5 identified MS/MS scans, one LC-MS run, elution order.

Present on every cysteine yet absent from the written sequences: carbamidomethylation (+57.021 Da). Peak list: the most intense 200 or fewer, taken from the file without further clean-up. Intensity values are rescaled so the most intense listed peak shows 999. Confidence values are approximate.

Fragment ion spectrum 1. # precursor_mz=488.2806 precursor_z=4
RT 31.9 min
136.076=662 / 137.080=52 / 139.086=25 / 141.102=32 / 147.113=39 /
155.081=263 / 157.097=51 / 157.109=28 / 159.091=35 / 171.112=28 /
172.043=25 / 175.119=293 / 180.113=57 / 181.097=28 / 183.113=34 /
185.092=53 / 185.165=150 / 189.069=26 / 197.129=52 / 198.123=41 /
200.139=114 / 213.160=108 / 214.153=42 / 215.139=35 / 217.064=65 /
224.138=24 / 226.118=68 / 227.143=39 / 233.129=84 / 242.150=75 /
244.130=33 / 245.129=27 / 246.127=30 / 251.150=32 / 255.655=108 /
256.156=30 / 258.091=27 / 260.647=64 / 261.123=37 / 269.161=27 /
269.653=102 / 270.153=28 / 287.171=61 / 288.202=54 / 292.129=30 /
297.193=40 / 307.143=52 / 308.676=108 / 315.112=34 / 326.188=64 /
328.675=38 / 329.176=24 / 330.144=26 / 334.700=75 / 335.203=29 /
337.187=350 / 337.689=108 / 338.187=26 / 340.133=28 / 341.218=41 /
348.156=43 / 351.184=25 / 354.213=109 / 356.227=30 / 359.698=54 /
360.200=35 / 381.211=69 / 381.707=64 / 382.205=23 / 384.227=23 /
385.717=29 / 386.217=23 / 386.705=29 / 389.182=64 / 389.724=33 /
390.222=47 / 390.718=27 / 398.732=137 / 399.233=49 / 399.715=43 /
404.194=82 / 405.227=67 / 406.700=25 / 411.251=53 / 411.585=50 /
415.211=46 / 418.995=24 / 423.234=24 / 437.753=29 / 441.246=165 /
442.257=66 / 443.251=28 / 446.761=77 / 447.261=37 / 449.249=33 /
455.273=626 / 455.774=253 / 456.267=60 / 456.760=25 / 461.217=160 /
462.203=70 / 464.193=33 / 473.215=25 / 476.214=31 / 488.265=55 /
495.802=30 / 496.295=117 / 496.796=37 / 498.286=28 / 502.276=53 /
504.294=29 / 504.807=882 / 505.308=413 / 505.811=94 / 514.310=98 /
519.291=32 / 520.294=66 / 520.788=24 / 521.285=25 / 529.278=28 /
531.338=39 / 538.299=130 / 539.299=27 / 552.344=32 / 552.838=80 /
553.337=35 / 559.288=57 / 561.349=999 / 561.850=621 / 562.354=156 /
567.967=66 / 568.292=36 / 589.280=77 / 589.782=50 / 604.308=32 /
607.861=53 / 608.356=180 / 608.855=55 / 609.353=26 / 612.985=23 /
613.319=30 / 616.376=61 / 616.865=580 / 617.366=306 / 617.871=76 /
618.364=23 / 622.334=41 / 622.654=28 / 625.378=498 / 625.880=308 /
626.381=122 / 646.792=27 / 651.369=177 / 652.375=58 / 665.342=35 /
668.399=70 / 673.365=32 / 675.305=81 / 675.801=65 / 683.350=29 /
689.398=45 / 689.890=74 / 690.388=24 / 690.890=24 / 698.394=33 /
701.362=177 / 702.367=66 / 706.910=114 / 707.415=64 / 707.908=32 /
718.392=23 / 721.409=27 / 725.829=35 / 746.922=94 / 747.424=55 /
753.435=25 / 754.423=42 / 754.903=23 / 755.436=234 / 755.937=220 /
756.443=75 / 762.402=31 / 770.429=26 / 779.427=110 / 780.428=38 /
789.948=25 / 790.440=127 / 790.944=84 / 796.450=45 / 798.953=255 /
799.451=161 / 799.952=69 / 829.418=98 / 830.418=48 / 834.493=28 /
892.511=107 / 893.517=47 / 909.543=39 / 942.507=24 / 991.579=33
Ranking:
1) GPAKSPYQLVLQHSRLR - 99%
Mods: none
Matched intensity: 76%
Cleavages seen: 14 of 16
Measured neutral mass: 1949.093 Da
Matched peaks: y1 175.119 | y2 288.202 | y4 531.338 | y5 668.399 | y5^2 334.700 | y6 796.450 | y6^2 398.732 | y7 909.543 | y7^2 455.273 | y8^2 504.807 | y9^2 561.349 | y10^2 625.378 | y11^2 706.910 | y12^2 755.436 | y13^2 798.953 | b2 155.081 | b3 226.118 | b4 354.213 | b5 441.246 | b6 538.299 | b6^2 269.653 | b7 701.362 | b7^2 351.184 | b8 829.418 | b8^2 415.211 | b9 942.507 | b10^2 521.285 | y1-H2O 157.109 | y4-NH3 514.310 | y5-NH3 651.369 | y5-NH3^2 326.188 | y6-NH3 779.427 | y6-H2O^2 389.724 | y7-NH3 892.511 | y7-NH3^2 446.761 | y8-NH3 991.579 | y8-H2O^2 495.802 | y8-NH3^2 496.295 | y9-H2O^2 552.344 | y9-NH3^2 552.838 | y10-H2O^2 616.376 | y10-NH3^2 616.865 | y11-NH3^2 698.394 | y12-NH3^2 746.922 | y13-H2O^2 789.948 | y13-NH3^2 790.440 | b4-NH3 337.187 | b5-H2O 423.234 | b6-H2O^2 260.647 | b7-H2O 683.350 | b8-NH3^2 406.700 | a3 198.123 | a7 673.365 | internal SP-CO 157.097 | internal SP 185.092 | internal LV-CO 185.165 | internal AK 200.139 | internal LV 213.160 | internal QL-CO 214.153 | internal PY-CO 233.129 | internal QL 242.150 | internal PY 261.123 | internal AKS-H2O 269.161 | internal AKS 287.171 | internal YQ 292.129 | internal PAK 297.193 | internal SPY-H2O 330.144 | internal QLV 341.218 | internal SPY 348.156 | internal PAKS 384.227 | internal PYQ 389.182 | internal SPYQ 476.214 | immonium Y 136.076 | immonium Y 13C 137.080 | b6^2 13C 270.153 | y5^2 13C 335.203 | b4-NH3 13C 338.187 | y6^2 13C 399.233 | y7-NH3^2 13C 447.261 | y7^2 13C 455.774 | y8-NH3^2 13C 496.796 | y8^2 13C 505.308 | y8^2 13C2 505.811 | b6 13C 539.299 | y9-NH3^2 13C 553.337 | y9^2 13C 561.850 | y9^2 13C2 562.354 | y10-NH3^2 13C 617.366 | y10-NH3^2 13C2 617.871 | y10^2 13C 625.880 | y10^2 13C2 626.381 | y5-NH3 13C 652.375 | b7 13C 702.367 | y11^2 13C 707.415 | y12-NH3^2 13C 747.424 | y12^2 13C 755.937 | y12^2 13C2 756.443 | y6-NH3 13C 780.428 | y13-NH3^2 13C 790.944 | y13^2 13C 799.451 | y13^2 13C2 799.952 | b8 13C 830.418 | y7-NH3 13C 893.517

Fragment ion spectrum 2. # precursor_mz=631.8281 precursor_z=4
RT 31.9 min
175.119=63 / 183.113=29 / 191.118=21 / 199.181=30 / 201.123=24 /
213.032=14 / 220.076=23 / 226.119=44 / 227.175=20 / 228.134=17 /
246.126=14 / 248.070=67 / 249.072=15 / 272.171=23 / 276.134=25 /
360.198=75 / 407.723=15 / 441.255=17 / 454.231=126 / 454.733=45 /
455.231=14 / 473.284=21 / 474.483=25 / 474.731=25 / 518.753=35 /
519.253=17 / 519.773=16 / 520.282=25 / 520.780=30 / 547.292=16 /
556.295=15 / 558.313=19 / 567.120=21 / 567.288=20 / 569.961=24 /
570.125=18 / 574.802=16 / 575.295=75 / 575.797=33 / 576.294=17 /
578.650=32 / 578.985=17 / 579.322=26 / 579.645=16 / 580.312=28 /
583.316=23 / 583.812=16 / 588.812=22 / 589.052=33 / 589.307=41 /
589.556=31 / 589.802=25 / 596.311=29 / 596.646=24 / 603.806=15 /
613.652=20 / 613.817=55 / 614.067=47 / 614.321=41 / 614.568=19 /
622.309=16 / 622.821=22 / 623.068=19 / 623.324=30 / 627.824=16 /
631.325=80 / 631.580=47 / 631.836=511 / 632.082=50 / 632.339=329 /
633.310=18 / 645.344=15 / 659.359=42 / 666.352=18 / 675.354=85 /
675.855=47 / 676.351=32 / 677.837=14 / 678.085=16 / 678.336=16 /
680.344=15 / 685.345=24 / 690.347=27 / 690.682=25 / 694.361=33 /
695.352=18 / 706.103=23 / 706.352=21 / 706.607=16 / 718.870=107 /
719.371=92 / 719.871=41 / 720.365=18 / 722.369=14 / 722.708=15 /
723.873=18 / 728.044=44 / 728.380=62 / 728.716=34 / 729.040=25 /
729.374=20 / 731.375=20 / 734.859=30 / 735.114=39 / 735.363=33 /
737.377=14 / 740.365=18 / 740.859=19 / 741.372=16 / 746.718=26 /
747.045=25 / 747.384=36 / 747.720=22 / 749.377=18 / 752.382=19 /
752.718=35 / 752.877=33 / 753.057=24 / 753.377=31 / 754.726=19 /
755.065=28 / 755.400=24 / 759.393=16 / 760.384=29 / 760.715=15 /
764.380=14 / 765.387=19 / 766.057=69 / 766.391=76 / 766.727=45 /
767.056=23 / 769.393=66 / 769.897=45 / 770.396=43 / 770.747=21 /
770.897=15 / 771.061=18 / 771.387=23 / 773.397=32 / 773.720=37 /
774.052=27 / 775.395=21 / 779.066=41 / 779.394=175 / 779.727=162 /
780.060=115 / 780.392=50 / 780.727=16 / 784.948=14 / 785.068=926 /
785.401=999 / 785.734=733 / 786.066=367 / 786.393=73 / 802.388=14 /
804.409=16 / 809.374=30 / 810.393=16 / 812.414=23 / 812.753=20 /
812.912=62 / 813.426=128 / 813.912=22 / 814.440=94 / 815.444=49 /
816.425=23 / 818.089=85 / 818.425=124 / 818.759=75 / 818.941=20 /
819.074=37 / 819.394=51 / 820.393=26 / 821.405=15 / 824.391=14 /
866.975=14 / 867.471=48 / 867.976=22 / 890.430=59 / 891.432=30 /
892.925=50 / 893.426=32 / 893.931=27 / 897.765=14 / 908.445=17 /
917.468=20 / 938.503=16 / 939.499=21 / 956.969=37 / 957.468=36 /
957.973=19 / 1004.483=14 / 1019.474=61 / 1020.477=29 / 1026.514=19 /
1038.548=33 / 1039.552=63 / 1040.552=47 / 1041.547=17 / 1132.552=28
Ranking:
1) AVGNLRKCSTSSLLEACTFRRP selected as M+1 - 90%
Mods: only the fixed ones
Matched intensity: 63%
Cleavages seen: 15 of 21
Measured neutral mass: 2523.283 Da (M+1 peak)
Matched peaks: y2 272.171 | y7^2 454.231 | y8^2 518.753 | y9^2 575.295 | y11^2 675.354 | y12^2 718.870 | y13^2 769.393 | y14^2 812.912 | y15^2 892.925 | y16^2 956.969 | y17^3 690.347 | y18^3 728.044 | y19^3 766.057 | y20^3 785.068 | y20^4 589.052 | y21^3 818.089 | y21^4 613.817 | b3 228.134 | y4-NH3 558.313 | y5-NH3 659.359 | y6-NH3 819.394 | y7-NH3 890.430 | y8-NH3 1019.474 | y9-NH3 1132.552 | y10-NH3^2 623.324 | y11-H2O^2 666.352 | y13-H2O^2 760.384 | y17-NH3^2 1026.514 | b12-H2O^2 622.309 | precursor^4 631.580 | internal SL-H2O 183.113 | internal LL-CO 199.181 | internal SL 201.123 | internal CS-CO 220.076 | internal LL 227.175 | internal CS 248.070 | internal GNLR 441.255 | internal CS 13C 249.072 | y7^2 13C 454.733 | y7^2 13C2 455.231 | y8^2 13C 519.253 | y9^2 13C 575.797 | y9^2 13C2 576.294 | y20^4 13C 589.307 | y20^4 13C2 589.556 | y20^4 13C3 589.802 | y21^4 13C 614.067 | y21^4 13C2 614.321 | y21^4 13C3 614.568 | precursor^4 13C 631.836 | precursor^4 13C2 632.082 | y11^2 13C 675.855 | y11^2 13C2 676.351 | y17^3 13C 690.682 | y12^2 13C 719.371 | y12^2 13C2 719.871 | y18^3 13C 728.380 | y18^3 13C2 728.716 | y19^3 13C 766.391 | y19^3 13C2 766.727 | y19^3 13C3 767.056 | y13^2 13C 769.897 | y13^2 13C2 770.396 | y13^2 13C3 770.897 | y20^3 13C 785.401 | y20^3 13C2 785.734 | y20^3 13C3 786.066 | y21^3 13C 818.425 | y21^3 13C2 818.759 | y6-NH3 13C 820.393 | y7-NH3 13C 891.432 | y15^2 13C 893.426 | y15^2 13C2 893.931 | y16^2 13C 957.468 | y16^2 13C2 957.973 | y8-NH3 13C 1020.477

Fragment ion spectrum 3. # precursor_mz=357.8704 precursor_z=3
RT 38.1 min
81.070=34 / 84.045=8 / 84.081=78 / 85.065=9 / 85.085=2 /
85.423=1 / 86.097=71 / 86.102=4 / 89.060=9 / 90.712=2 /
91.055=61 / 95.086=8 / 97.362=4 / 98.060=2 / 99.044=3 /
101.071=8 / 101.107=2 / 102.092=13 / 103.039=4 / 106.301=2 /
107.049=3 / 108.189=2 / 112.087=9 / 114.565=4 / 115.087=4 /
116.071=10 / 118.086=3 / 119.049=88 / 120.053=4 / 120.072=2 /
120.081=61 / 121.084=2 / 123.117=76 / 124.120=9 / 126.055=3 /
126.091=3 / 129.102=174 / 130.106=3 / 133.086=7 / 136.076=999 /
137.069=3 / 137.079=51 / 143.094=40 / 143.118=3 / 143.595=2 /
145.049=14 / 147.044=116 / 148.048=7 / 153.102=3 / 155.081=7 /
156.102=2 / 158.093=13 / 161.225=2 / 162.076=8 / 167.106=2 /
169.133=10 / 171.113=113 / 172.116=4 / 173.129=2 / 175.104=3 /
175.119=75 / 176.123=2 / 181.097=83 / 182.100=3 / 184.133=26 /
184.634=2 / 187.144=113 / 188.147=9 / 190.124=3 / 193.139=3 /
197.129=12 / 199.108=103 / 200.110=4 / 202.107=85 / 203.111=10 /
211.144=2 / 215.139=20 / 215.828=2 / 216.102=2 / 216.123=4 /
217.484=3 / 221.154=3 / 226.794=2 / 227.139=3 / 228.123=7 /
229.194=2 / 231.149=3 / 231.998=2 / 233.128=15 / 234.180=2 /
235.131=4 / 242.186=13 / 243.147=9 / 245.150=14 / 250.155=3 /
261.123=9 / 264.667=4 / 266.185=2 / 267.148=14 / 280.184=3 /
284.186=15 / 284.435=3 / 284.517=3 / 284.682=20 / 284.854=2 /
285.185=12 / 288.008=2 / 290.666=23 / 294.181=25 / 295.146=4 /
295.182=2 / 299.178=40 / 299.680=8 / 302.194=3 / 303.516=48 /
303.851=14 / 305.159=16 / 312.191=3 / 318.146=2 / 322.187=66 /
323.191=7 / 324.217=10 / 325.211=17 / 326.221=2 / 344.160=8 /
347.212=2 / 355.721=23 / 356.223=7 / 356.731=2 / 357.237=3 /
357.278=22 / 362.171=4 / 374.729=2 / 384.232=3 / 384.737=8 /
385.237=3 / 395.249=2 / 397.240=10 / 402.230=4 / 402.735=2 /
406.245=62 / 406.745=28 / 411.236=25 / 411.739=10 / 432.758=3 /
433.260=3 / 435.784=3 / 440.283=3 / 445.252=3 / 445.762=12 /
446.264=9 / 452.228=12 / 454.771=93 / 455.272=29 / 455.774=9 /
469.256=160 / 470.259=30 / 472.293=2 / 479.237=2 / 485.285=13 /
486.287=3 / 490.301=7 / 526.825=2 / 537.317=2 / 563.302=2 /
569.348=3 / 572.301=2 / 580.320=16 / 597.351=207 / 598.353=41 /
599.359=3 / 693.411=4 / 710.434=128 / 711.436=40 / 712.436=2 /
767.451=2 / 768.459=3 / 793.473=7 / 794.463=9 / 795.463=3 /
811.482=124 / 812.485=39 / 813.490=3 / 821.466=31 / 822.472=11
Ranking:
1) YPTIKFFR - 98%
Mods: none
Matched intensity: 72%
Cleavages seen: 7 of 7
Measured neutral mass: 1070.589 Da
Matched peaks: y1 175.119 | y2 322.187 | y3 469.256 | y3^2 235.131 | y4 597.351 | y4^2 299.178 | y5 710.434 | y5^2 355.721 | y6 811.482 | y6^2 406.245 | y7^2 454.771 | y7^3 303.516 | b2 261.123 | b3 362.171 | y1-NH3 158.093 | y2-NH3 305.159 | y3-NH3 452.228 | y4-NH3 580.320 | y4-NH3^2 290.666 | y5-NH3 693.411 | y6-H2O 793.473 | y6-NH3 794.463 | y6-H2O^2 397.240 | y7-H2O^2 445.762 | b3-H2O 344.160 | a2 233.128 | internal PT-CO 171.113 | internal PT-H2O 181.097 | internal TI-CO 187.144 | internal TI-H2O 197.129 | internal PT 199.108 | internal TI 215.139 | internal IK 242.186 | internal FF-CO 267.148 | internal PTI-H2O 294.181 | internal FF 295.146 | internal PTI 312.191 | internal PTIK 440.283 | internal TIKF 490.301 | immonium K-NH3 84.081 | immonium L/I 86.097 | immonium K 101.107 | immonium R-NH3 112.087 | immonium F 120.081 | immonium Y 136.076 | immonium K-NH3 13C 85.085 | immonium F 13C 121.084 | immonium Y 13C 137.079 | internal PT-CO 13C 172.116 | y1 13C 176.123 | internal PT-H2O 13C 182.100 | internal TI-CO 13C 188.147 | internal PT 13C 200.110 | internal PTI-H2O 13C 295.182 | y4^2 13C 299.680 | y7^3 13C 303.851 | y2 13C 323.191 | y5^2 13C 356.223 | y6^2 13C 406.745 | y7-H2O^2 13C 446.264 | y7^2 13C 455.272 | y7^2 13C2 455.774 | y3 13C 470.259 | y4 13C 598.353 | y4 13C2 599.359 | y5 13C 711.436 | y5 13C2 712.436 | y6-NH3 13C 795.463 | y6 13C 812.485 | y6 13C2 813.490

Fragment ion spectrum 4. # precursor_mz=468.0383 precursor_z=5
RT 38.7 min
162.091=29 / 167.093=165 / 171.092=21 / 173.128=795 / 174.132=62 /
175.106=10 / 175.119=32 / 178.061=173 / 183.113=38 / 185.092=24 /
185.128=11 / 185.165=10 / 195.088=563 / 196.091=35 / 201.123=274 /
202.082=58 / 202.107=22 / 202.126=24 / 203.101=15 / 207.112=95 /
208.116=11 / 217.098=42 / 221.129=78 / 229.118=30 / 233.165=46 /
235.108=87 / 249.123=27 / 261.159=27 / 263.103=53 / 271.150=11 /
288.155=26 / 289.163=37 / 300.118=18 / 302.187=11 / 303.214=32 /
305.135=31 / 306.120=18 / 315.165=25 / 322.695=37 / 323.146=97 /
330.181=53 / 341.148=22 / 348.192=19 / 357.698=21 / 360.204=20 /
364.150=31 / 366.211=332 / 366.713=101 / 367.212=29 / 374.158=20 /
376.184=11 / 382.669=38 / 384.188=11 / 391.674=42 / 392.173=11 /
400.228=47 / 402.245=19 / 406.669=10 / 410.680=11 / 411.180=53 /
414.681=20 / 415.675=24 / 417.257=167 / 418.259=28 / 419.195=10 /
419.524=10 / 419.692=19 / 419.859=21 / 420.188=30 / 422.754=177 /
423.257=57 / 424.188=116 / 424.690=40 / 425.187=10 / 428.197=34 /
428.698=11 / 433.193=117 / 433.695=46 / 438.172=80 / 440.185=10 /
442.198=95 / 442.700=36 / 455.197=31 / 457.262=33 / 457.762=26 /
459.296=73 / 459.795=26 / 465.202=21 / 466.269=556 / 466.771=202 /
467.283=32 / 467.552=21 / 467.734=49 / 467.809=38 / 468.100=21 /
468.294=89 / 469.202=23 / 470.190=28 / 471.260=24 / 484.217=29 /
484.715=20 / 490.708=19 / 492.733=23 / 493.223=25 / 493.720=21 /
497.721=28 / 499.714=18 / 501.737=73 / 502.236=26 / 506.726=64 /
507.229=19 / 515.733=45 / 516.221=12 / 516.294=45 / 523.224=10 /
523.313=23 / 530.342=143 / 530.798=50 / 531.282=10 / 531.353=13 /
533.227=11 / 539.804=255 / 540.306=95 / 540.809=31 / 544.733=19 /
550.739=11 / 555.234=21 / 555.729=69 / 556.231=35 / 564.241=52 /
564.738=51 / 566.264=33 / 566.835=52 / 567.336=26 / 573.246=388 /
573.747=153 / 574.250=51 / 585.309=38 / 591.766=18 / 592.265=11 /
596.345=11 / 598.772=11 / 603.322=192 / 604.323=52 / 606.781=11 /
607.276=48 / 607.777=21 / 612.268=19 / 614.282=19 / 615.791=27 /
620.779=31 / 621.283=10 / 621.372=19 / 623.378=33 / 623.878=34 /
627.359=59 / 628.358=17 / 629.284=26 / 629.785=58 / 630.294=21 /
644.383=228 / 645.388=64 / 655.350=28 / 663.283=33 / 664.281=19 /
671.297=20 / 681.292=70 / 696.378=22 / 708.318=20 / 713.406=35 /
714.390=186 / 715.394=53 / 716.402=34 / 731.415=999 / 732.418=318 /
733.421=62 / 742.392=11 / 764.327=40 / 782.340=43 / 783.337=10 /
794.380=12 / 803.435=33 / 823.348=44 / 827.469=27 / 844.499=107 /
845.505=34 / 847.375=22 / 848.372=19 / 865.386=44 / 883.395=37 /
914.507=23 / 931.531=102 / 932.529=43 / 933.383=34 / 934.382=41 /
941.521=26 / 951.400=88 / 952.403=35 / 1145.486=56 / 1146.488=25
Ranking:
1) GHQDKDTTFDLFSISNINRK - 99%
Mods: none
Matched intensity: 76%
Cleavages seen: 17 of 19
Measured neutral mass: 2335.155 Da
Matched peaks: y2 303.214 | y3 417.257 | y4 530.342 | y5 644.383 | y5^2 322.695 | y6 731.415 | y6^2 366.211 | y7 844.499 | y7^2 422.754 | y8 931.531 | y8^2 466.269 | y9^2 539.804 | y9^3 360.204 | y10^2 596.345 | b2 195.088 | b3 323.146 | b4 438.172 | b5 566.264 | b6 681.292 | b6^2 341.148 | b7 782.340 | b7^2 391.674 | b8 883.395 | b8^2 442.198 | b9^2 515.733 | b10 1145.486 | b10^2 573.246 | b11^2 629.785 | y3-NH3 400.228 | y5-NH3 627.359 | y6-H2O 713.406 | y6-NH3 714.390 | y6-NH3^2 357.698 | y7-NH3 827.469 | y8-NH3 914.507 | y8-H2O^2 457.262 | y9-H2O^2 530.798 | b3-H2O 305.135 | b3-NH3 306.120 | b6-H2O 663.283 | b7-H2O 764.327 | b7-H2O^2 382.669 | b8-H2O 865.386 | b8-H2O^2 433.193 | b9-H2O^2 506.726 | b10-H2O^2 564.241 | b11-H2O^2 620.779 | b14-H2O^2 794.380 | a2 167.093 | internal SI-CO 173.128 | internal TT-CO 175.106 | internal SI-H2O 183.113 | internal TT-H2O 185.092 | internal SI 201.123 | internal SN 202.082 | internal TT 203.101 | internal FS-CO 207.112 | internal FS-H2O 217.098 | internal TF-CO 221.129 | internal DL 229.118 | internal LF-CO 233.165 | internal FS 235.108 | internal TF 249.123 | internal LF 261.159 | internal FD 263.103 | internal NR 271.150 | internal SIS 288.155 | internal ISN 315.165 | internal LFS-H2O 330.181 | internal LFS 348.192 | internal TFD 364.150 | internal FDL 376.184 | internal SI-CO 13C 174.132 | b2 13C 196.091 | internal SI 13C 202.126 | internal FS-CO 13C 208.116 | y6^2 13C 366.713 | y6^2 13C2 367.212 | b7^2 13C 392.173 | y3 13C 418.259 | y7^2 13C 423.257 | b8-H2O^2 13C 433.695 | b8^2 13C 442.700 | y8-H2O^2 13C 457.762 | y8^2 13C 466.771 | b9-H2O^2 13C 507.229 | y9^2 13C 540.306 | y9^2 13C2 540.809 | b10-H2O^2 13C 564.738 | b10^2 13C 573.747 | b10^2 13C2 574.250 | b11-H2O^2 13C 621.283 | y5-NH3 13C 628.358 | y5 13C 645.388 | b6-H2O 13C 664.281 | y6-NH3 13C 715.394 | y6-NH3 13C2 716.402 | y6 13C 732.418 | y6 13C2 733.421 | b7 13C 783.337 | y7 13C 845.505 | y8 13C 932.529 | b10 13C 1146.488

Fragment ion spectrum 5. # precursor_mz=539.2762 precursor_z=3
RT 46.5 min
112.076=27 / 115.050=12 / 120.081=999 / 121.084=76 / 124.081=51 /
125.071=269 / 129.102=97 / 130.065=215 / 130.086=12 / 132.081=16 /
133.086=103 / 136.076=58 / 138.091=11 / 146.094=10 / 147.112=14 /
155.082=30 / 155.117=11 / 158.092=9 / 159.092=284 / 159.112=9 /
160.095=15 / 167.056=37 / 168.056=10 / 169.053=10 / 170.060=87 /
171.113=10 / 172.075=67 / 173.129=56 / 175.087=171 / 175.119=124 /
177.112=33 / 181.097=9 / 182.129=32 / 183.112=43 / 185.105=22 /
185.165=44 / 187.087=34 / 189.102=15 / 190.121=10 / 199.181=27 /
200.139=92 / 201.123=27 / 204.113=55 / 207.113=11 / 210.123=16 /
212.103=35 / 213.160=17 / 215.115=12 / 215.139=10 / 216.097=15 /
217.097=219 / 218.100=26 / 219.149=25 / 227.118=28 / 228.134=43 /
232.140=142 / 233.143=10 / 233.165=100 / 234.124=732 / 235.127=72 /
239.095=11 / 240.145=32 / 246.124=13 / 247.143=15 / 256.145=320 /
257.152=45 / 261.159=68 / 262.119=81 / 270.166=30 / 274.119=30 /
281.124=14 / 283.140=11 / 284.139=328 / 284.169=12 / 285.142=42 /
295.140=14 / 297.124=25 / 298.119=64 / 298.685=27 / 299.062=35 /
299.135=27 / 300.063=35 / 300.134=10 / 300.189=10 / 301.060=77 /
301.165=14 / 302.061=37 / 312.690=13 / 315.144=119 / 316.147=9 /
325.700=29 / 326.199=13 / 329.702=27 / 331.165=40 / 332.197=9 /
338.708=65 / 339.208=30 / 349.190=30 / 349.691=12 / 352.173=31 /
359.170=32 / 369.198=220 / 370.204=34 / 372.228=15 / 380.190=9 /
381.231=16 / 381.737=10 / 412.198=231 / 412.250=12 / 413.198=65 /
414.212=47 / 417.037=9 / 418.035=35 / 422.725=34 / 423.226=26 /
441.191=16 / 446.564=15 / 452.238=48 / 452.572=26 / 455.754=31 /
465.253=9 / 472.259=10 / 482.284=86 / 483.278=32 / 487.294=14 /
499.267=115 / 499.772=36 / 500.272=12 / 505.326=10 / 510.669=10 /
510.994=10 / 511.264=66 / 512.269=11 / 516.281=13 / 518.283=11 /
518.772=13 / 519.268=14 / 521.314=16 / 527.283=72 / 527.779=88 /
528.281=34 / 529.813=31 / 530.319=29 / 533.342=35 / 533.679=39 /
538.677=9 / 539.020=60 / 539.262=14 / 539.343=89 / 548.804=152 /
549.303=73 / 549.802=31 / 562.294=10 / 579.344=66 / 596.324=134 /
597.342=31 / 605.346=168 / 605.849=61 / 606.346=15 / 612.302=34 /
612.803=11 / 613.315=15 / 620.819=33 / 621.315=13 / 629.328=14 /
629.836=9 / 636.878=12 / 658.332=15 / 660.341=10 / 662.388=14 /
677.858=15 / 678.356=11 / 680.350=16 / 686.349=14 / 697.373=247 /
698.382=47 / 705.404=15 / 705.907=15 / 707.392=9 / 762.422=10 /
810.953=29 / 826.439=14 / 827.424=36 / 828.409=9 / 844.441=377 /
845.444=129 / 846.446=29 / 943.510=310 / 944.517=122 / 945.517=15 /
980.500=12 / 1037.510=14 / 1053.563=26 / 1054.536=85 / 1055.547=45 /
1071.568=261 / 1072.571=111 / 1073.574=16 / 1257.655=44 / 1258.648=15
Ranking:
1) NFPWQVFTNIHGR - 99%
Mods: none
Matched intensity: 60%
Cleavages seen: 11 of 12
Measured neutral mass: 1614.807 Da
Matched peaks: y1 175.119 | y2 232.140 | y3 369.198 | y3^2 185.105 | y4 482.284 | y5 596.324 | y6 697.373 | y6^2 349.190 | y7 844.441 | y7^2 422.725 | y8 943.510 | y8^2 472.259 | y9 1071.568 | y10 1257.655 | y10^2 629.328 | y11^2 677.858 | y11^3 452.238 | b2 262.119 | b3 359.170 | y1-NH3 158.092 | y2-NH3 215.115 | y3-NH3 352.173 | y4-NH3 465.253 | y6-NH3 680.350 | y7-H2O 826.439 | y7-NH3 827.424 | y7-NH3^2 414.212 | y9-H2O 1053.563 | y9-NH3 1054.536 | y9-H2O^2 527.283 | y9-NH3^2 527.779 | y10-NH3^2 620.819 | a2 234.124 | internal QV-CO 200.139 | internal TN 216.097 | internal VF-CO 219.149 | internal QV 228.134 | internal VF 247.143 | internal PW-CO 256.145 | internal PW 284.139 | internal WQ 315.144 | internal PWQ 412.198 | internal PWQV 511.264 | internal PWQVF 658.332 | immonium F 120.081 | immonium W 159.092 | immonium F 13C 121.084 | immonium W 13C 160.095 | y2 13C 233.143 | a2 13C 235.127 | internal PW 13C 285.142 | internal WQ 13C 316.147 | y6^2 13C 349.691 | y3 13C 370.204 | internal PWQ 13C 413.198 | y7^2 13C 423.226 | y11^3 13C 452.572 | internal PWQV 13C 512.269 | y9-NH3^2 13C 528.281 | y10^2 13C 629.836 | y11^2 13C 678.356 | y6 13C 698.382 | y7 13C 845.444 | y7 13C2 846.446 | y8 13C 944.517 | y8 13C2 945.517 | y9-NH3 13C 1055.547 | y9 13C 1072.571 | y9 13C2 1073.574 | y10 13C 1258.648

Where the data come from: Species: Homo sapiens. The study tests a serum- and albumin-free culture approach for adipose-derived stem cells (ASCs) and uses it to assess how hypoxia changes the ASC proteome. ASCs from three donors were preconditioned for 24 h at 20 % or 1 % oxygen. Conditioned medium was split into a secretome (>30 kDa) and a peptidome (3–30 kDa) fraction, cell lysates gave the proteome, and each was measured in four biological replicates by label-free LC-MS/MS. Recorded for this sample: strain: primary adipose-derived stem cells; medium: StemPro E8 serum- and albumin-free medium; time: 24 h preconditioning; method: nanoUPLC C18 reversed phase, Q Exactive Plus, positive mode, label-free. Fragmentation method: HCD.